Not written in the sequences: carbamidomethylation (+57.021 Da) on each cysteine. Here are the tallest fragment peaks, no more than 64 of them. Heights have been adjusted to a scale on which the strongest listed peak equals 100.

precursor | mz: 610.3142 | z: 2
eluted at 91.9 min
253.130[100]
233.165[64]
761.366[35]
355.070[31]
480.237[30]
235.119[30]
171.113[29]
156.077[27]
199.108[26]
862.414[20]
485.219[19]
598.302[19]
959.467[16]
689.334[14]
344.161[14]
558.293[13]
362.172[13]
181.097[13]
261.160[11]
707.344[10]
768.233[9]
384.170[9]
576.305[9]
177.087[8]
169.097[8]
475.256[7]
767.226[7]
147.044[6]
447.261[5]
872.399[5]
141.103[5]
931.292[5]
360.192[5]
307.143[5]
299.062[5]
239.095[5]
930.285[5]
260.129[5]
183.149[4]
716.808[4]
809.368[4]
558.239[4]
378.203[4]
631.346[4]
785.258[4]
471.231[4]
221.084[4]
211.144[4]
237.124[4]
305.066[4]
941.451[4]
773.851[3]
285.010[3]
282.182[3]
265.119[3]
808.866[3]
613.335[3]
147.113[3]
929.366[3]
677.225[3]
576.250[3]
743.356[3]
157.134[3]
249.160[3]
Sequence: FLPTYLTMPH
Confidence: 99%
Explained intensity: 73%; Cleavages seen: 8 of 9; Observed mass: 1218.614 Da
Peak annotations: 253.13 = y2, 233.17 = a2, 761.37 = y6, 480.24 = y8++, 235.12 = y2-H2O, 171.11 = internal PT-CO, 156.08 = y1, 199.11 = internal PT, 862.41 = y7, 485.22 = y4, 598.30 = y5, 959.47 = y8, 344.16 = internal PTY-H2O, 362.17 = internal PTY, 181.10 = internal PT-H2O, 261.16 = b2, 707.34 = internal PTYLTM, 384.17 = y3, 576.31 = internal PTYLT, 475.26 = internal LPTY, 360.19 = internal TYL-H2O, 183.15 = internal LP-CO, 378.20 = internal TYL, 471.23 = y8-H2O++, 211.14 = internal LP, 237.12 = internal TY-CO, 941.45 = y8-H2O, 265.12 = internal TY, 743.36 = y6-H2O

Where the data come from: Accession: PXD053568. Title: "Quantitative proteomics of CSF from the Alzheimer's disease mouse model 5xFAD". The sample analysed here came from Mus musculus. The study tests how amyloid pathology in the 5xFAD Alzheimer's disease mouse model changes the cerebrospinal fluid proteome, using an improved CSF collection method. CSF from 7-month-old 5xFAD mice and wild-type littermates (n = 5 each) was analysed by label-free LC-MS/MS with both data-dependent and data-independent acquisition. Recorded for this sample: material: cerebrospinal fluid. Proteolysis: trypsin. Recorded with HCD fragmentation (instrument: Q Exactive HF).